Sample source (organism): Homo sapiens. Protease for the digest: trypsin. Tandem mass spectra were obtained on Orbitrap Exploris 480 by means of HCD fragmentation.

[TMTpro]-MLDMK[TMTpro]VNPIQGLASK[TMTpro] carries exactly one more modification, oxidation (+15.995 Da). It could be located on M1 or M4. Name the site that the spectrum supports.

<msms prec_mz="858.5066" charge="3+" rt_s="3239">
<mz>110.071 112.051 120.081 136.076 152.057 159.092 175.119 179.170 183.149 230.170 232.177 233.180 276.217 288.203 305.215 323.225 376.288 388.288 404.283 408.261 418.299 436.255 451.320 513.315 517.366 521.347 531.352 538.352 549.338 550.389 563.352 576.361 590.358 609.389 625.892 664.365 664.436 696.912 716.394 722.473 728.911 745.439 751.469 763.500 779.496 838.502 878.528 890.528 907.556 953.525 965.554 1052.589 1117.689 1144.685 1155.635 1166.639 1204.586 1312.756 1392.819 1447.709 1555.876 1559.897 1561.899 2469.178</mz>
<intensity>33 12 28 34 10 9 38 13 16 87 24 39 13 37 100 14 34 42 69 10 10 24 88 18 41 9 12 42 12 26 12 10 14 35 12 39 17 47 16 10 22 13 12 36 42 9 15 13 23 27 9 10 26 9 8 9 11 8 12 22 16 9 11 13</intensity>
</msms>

With the modification at M4, the peptide reads [TMTpro]-MLDM[Oxidation]K[TMTpro]VNPIQGLASK[TMTpro]. Take b1 at 436.255, b2 at 549.338 and b3 at 664.365: this evidence fits M4 and not M1.

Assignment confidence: 0.99
Marked peaks: y1 +K[TMTpro] = 451.320; y2 +S = 538.352; y3 +A = 609.389; y4 +L = 722.473; y5 +G = 779.496; y6 +Q = 907.556; y8 +PI = 1117.689; b1 +[TMTpro]-M = 436.255; b2 +L = 549.338; b3 +D = 664.365; b7^2 = 728.911; y6-NH3 = 890.528; b7-CH4SO = 1392.819; a1 = 408.261; a2 = 521.347; tag ion = 305.215